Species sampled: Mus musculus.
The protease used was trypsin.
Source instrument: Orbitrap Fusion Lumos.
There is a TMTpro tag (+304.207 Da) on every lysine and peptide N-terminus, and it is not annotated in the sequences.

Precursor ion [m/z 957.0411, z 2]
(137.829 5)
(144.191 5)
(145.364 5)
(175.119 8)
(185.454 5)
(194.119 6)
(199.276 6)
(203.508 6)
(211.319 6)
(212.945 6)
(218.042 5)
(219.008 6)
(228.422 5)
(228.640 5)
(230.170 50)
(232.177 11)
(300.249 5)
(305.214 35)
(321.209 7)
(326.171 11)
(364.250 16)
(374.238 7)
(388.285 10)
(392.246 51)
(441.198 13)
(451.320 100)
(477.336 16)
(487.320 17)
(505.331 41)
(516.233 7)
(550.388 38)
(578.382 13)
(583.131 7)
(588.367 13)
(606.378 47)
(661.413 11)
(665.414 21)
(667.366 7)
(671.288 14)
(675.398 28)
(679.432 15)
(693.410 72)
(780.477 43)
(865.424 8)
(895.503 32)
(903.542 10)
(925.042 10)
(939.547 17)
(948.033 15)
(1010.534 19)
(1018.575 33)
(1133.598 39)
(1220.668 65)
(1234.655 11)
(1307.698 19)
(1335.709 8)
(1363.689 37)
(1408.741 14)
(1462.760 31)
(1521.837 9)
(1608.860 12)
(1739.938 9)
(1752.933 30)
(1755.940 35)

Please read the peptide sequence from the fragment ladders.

From precursor m/z 957.0411 and charge 2+, the neutral mass comes to 1912.068 Da.

y-ion ladder, read starting at the C-terminus, from H2O plus a proton (19.018):
y1 451.320: +432.302 = K(+304.21)
y2 550.388: +99.068 = V
y3 679.432: +129.044 = E
y4 780.477: +101.045 = T
y5 895.503: +115.026 = D
y6 1010.534: +115.031 = D
y8 1220.668: +210.134 = possibly L/I + P (order not shown)
y9 1307.698: +87.030 = S
y10 1408.741: +101.043 = T
y11 1521.837: +113.096 = L/I
Subtract the last y ion from the whole peptide (MH+): 391.24 = S with the terminal +304.21

b ladder from the N-terminus, baseline proton = 1.007:
b1 392.246: +391.239 = S with the terminal +304.21
b2 505.331: +113.085 = L/I
b3 606.378: +101.047 = T
b4 693.410: +87.032 = S
b6 903.542: +210.132 = possibly L/I + P (order not shown)
b7 1018.575: +115.033 = D
b8 1133.598: +115.023 = D
b9 1234.655: +101.057 = T
b10 1363.689: +129.034 = E
b11 1462.760: +99.071 = V
Remainder from the last b ion to MH+ minus water: 432.30 = K(+304.21)

Together the steps give SLTS<gap 210.132>DDTEVK, with each open stretch written as its mass. L = Leu or Ile.

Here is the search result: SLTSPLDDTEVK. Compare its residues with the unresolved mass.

210.132: PL, 210.137 by calculation
Whole peptide: calculated 1912.065 Da, measured 1912.068.

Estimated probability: 99%
Assignments: intact tag = 305.214, PLD internal = 326.171, a1 = 364.250, b1 = 392.246, PLDD internal = 441.198, y1 = 451.320, a2 = 477.336, b2-H2O = 487.320, b2 = 505.331, y2 = 550.388, a3 = 578.382, b3-H2O = 588.367, b3 = 606.378, y3-H2O = 661.413, a4 = 665.414, PLDDTE internal = 671.288, b4-H2O = 675.398, y3 = 679.432, b4 = 693.410, y4 = 780.477, y5 = 895.503, b6 = 903.542, parent-H2O 2+ = 948.033, y6 = 1010.534, b7 = 1018.575, b8 = 1133.598, y8 = 1220.668, b9 = 1234.655, y9 = 1307.698, b10 = 1363.689, y10 = 1408.741, b11 = 1462.760, y11 = 1521.837